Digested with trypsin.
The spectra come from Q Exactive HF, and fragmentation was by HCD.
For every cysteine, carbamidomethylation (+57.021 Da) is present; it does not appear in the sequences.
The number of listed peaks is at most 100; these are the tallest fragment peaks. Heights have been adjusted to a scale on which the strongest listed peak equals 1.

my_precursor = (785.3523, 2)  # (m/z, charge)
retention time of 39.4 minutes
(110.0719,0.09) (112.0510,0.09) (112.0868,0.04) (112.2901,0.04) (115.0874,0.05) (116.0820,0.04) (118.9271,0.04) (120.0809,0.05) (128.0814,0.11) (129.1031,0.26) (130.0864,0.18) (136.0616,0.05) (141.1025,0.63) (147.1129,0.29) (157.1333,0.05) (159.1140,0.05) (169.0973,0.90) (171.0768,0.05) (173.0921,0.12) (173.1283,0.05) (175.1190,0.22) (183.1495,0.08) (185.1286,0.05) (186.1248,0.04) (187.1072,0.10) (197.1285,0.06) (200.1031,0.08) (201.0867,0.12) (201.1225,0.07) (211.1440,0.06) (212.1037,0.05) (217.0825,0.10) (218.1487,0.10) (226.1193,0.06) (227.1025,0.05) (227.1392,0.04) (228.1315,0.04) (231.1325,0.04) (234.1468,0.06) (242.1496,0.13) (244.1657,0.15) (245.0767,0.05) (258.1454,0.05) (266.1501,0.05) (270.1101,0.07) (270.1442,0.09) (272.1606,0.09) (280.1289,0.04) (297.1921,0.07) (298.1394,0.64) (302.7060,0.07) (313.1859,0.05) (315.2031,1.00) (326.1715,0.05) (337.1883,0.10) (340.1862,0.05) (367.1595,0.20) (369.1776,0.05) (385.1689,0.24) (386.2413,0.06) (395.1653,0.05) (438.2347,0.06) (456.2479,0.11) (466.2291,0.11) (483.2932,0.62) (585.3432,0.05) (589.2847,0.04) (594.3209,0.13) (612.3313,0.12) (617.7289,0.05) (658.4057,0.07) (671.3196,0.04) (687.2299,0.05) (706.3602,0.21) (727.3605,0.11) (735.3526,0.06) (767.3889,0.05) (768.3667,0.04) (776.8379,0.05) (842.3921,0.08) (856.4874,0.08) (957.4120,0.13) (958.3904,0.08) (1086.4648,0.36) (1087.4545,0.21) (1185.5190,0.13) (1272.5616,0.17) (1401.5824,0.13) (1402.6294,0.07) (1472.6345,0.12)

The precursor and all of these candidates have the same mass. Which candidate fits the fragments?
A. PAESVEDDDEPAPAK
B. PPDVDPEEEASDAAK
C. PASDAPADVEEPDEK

Option A: PAESVEDDDEPAPAK.

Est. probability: 0.99
Matched peaks:
129.1031 y1-H2O
130.0864 y1-NH3
141.1025 a2
147.1129 y1
159.1140 int. SV-CO
169.0973 b2
173.0921 int. AE-CO
187.1072 int. SV
201.0867 int. AE
201.1225 y2-NH3
217.0825 int. ES
218.1487 y2
227.1025 int. EP
245.0767 int. ED
266.1501 int. PAP
270.1442 a3
280.1289 b3-H2O
297.1921 y3-H2O
298.1394 b3
315.2031 y3
337.1883 int. PAPA
367.1595 b4-H2O
385.1689 b4
386.2413 y4
466.2291 b5-H2O
483.2932 y5
594.3209 y6-H2O
612.3313 y6
727.3605 y7
776.8379 p-NH3++
842.3921 y8
957.4120 y9
1086.4648 y10
1185.5190 y11
1272.5616 y12
1401.5824 y13
1472.6345 y14